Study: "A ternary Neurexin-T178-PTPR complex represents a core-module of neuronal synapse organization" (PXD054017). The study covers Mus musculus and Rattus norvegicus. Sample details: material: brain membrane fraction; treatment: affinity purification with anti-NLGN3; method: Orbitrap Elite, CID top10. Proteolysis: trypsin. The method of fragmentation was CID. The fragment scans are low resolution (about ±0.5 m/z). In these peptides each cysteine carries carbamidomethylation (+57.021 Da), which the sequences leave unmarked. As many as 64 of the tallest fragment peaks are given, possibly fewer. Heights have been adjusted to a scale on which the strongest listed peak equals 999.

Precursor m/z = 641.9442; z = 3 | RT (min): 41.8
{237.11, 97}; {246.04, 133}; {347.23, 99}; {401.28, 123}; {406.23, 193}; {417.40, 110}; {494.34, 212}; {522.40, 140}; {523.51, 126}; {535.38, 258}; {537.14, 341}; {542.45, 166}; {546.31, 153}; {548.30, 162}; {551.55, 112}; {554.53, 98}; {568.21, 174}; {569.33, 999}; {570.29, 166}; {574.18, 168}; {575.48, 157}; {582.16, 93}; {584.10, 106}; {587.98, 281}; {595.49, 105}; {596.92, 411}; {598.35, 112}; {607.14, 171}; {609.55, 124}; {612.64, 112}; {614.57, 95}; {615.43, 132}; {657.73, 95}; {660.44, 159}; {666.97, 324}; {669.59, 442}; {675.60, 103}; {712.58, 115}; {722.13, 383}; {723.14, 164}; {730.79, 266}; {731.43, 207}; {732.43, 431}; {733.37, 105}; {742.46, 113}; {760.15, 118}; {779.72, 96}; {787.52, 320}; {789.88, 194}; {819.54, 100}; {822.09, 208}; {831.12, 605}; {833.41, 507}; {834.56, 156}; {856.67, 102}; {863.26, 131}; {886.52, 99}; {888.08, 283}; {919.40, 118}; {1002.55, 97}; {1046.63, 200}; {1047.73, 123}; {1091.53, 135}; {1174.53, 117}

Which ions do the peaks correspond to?
y3 +CAR (406.23), y4 +Y (569.33), y5 +Y (732.43), y6 +T (833.41), y6++ (417.40), b2 +MN (246.04), b8 (919.40), b10 +TA (1091.53), b11++ +T (596.92), b13++ +YY (760.15), y11-H2O++ (666.97), b10-H2O++ (537.14), b11-H2O (1174.53), b11-H2O++ (587.98), b12-H2O++ (669.59), b10++ or a5 (546.31), b14-H2O++ or y14-H2O++ (831.12), y4 isotope (570.29), y5 isotope (733.37), y6 isotope (834.56)

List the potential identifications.
MNSLQTEDTATYYCAR, 99%

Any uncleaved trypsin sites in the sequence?
No site was missed.

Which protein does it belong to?
Ig-like domain-containing protein (A0ABK0M649, Rattus norvegicus), residues 101 to 116 (other genes whose proteins hold it: 1).